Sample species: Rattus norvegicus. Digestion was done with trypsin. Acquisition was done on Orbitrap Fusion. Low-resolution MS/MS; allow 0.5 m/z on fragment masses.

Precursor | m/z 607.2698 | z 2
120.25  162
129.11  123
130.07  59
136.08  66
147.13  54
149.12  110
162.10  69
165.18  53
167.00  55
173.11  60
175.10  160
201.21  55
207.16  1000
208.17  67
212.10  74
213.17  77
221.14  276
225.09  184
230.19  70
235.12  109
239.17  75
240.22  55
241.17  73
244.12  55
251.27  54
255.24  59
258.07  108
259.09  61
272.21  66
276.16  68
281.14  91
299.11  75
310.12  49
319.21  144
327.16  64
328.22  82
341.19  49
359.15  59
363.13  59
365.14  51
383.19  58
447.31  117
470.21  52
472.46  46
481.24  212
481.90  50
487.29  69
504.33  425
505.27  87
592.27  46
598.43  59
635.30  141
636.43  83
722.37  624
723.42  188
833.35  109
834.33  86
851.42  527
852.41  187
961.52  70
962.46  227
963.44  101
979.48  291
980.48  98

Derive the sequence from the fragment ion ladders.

Since the precursor at m/z 607.2698 has charge 2+, its neutral mass is 1212.525 Da.

y series from the C-terminal end, starting value H2O + H+ (19.018):
y1 175.10: +156.08 = R
y3 319.21: +144.11 = maybe G + S; order not shown
y4 447.31: +128.10 = K/Q
y5 504.33: +57.02 = G
y6 635.30: +130.97 = M
y7 722.37: +87.07 = S
y8 851.42: +129.05 = E
y9 979.48: +128.06 = K/Q
Subtracting the last y ion from MH+: 234.05 = maybe A + Y, or F + S, or H + P, or M(+15.99) + S; order not shown

b series, N-terminal residue first, counted from a proton (1.007):
b2 235.12: +234.11 = maybe A + Y, or F + S, or H + P, or M(+15.99) + S; order not shown
b3 363.13: +128.01 = K/Q

What the steps support is {234.11}(K/Q)ESMG(K/Q){144.11}R; they leave the rest open.

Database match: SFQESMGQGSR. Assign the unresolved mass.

SF accounts for the 234.11 gap (calc. 234.100).
GS accounts for the 144.11 gap (calc. 144.053).
The peptide's calculated mass is 1212.519 Da.

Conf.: 0.99
Peak annotations:
y1 +R	175.10
y3 +GS	319.21
y4 +Q	447.31
y5 +G	504.33
y6 +M	635.30
y7 +S	722.37
y8 +E	851.42
y9 +Q	979.48
b2 +SF	235.12
b3 +Q	363.13
y5-NH3	487.29
y8-H2O	833.35
y9-H2O	961.52
y9-NH3	962.46
y9-H2O^2+	481.24
a2	207.16
parent-H2O^2+	598.43
F immonium	120.25
y5 M+1	505.27
y7 M+1	723.42
y8 M+1	852.41
y9-NH3 M+1	963.44
y9 M+1	980.48